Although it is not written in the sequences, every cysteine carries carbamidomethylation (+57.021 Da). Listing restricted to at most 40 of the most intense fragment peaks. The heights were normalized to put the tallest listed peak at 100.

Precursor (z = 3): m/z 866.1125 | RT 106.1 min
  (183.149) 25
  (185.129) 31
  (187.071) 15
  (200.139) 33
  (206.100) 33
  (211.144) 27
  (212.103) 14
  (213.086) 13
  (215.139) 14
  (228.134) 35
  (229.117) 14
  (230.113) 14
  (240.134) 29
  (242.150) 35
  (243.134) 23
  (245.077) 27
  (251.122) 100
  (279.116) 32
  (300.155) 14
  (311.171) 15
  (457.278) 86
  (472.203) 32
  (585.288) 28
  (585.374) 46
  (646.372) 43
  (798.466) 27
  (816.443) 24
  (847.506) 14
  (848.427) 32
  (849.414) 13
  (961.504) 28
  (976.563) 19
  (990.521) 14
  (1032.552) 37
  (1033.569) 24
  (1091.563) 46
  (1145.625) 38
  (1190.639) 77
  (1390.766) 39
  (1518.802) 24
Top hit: MFTNGDLGELQTVVDEYVKPAAAK, probability 0.90
Calculated monoisotopic mass: 2595.2891 Da; Matched intensity: 61%; Protein: 60S acidic ribosomal protein P0 (PANT1444_LOCUS3952, A0A7S0E6J0); Neutral mass: 2595.316 Da; Peptide ends: one end was not made by the enzyme; Stretches of unproven order: M1-F2, T3-E9, T12-V13, Y17-V18, P20-K24
Assigned peaks: y5 (457.278), y6 (585.374), y8 (847.506), y9 (976.563), y10 (1091.563), y11 (1190.639), y13 (1390.766), y14 (1518.802), y15²⁺ (816.443), b2 (279.116), y2-H2O (200.139), a2 (251.122), internal GE (187.071), internal QT-H2O (212.103), internal EL-CO (215.139), internal DL (229.117), internal QT (230.113), internal PAA (240.134), internal LQ (242.150), internal EL (243.134), internal DE (245.077), internal LGE (300.155), internal PAAA (311.171)

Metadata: Derived from Phaeocystis antarctica. The peptides come from proteins digested with trypsin. Run on Q Exactive.